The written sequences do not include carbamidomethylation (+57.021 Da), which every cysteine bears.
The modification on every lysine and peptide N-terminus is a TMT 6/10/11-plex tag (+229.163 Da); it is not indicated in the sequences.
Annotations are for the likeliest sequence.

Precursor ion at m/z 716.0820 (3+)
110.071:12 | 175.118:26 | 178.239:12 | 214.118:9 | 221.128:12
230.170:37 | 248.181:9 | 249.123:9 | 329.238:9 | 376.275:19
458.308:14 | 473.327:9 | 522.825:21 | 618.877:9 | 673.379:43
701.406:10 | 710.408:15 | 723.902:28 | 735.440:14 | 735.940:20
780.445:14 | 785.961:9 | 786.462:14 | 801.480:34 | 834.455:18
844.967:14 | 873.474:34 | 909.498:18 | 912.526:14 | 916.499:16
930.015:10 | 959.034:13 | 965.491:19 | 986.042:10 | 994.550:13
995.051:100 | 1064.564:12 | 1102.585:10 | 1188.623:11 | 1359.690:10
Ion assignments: 175.118 (y1 +R); 458.308 (y4 +GLI); 801.480 (y7 +TIE); 916.499 (y8 +D); 1102.585 (y9 +W); 1359.690 (y11 +EQ); 909.498 (y13++ +TK); 329.238 (b1 +V); 522.825 (b5++); 673.379 (b7++ +WD); 723.902 (b8++ +T); 780.445 (b9++ +I); 844.967 (b10++ +E); 873.474 (b11++ +G); 930.015 (b12++ +L); 710.408 (precursor-NH3+++); 230.170 (tag ion)
Potential peptides:
1. VTKEQWDTIEGLIR, probability 0.99
Modified residues: only the fixed ones
Calculated monoisotopic mass: 2145.2199 Da
Explained intensity: 48%
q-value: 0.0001
Protein match: 2,4-dienoyl-CoA reductase 1 (NADK, A0ABI7YMC4)
Measured neutral mass: 2145.224 Da
Residues whose order the peaks leave open: T2-K3, E4-Q5

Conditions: The sample comes from Felis catus. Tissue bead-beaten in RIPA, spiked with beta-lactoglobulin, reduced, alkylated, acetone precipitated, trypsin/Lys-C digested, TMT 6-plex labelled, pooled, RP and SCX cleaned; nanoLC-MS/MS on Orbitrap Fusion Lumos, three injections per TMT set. Sample details: material: kidney medulla. Peptides were produced with trypsin as the protease. Data acquired on Orbitrap Fusion Lumos.